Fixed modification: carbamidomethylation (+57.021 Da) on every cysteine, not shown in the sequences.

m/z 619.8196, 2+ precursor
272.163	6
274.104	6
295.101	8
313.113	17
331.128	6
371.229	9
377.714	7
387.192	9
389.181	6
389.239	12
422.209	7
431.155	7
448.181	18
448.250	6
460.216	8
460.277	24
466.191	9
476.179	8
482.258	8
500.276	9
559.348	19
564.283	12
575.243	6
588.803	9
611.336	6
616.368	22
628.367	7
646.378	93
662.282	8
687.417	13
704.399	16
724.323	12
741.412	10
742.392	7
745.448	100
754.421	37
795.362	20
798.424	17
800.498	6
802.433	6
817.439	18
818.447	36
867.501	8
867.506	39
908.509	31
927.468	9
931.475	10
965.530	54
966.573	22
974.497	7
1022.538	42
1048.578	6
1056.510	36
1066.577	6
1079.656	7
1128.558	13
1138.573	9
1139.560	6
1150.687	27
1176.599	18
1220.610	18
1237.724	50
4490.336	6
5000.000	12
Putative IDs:
- DGTGYVSVAELK 99%
PTMs: none
Chemical formula: C54H87N13O20
Intensity explained: 37%
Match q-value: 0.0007
Precursor neutral mass: 1237.625 Da
Identified fragments:
274.104,b3
313.113,b4-H2O
331.128,b4
371.229,y3-H2O
389.239,y3
460.277,y4
476.179,b5-H2O
559.348,y5
575.243,b6-H2O
628.367,y6-H2O
646.378,y6
662.282,b7-H2O
745.448,y7
908.509,y8
965.530,y9
1048.578,y10-H2O
1066.577,y10

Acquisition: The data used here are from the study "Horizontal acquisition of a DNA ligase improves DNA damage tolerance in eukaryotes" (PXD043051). Biological source: Adineta vaga. Cleavage enzyme: trypsin. Acquired on timsTOF Pro.